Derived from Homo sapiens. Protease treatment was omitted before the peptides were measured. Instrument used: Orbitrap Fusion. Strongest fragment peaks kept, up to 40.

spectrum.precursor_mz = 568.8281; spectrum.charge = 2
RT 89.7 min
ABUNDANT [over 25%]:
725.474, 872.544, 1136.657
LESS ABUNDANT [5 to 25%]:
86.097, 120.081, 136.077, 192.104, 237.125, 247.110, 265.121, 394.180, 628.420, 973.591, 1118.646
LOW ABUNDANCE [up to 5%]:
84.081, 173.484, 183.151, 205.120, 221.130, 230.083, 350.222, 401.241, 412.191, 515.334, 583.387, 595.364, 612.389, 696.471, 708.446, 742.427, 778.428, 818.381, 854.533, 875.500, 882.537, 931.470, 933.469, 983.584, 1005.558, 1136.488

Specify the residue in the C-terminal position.
Leucine or isoleucine (L/I)

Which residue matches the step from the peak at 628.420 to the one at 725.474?
Subtraction gives 97.054, which matches the residue mass of proline (P) (97.053).

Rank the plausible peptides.
YTFPLRINL (confidence 0.99)

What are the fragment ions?
y4 (515.334); y5 (628.420); y6 (725.474); y7 (872.544); y8 (973.591); b2 (265.121); b3 (412.191); b6 (778.428); b8 (1005.558); y6-NH3 (708.446); b2-H2O (247.110); b3-H2O (394.180); a2 (237.125); precursor (1136.657); L/I immonium (86.097); F immonium (120.081); Y immonium (136.077)

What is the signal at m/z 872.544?
It is y7 at m/z 872.544: the last 7 residues (FPLRINL), charge 1+.

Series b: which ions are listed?
b2, b3, b6 and b8.

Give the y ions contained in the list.
y4, y5, y6, y7 and y8.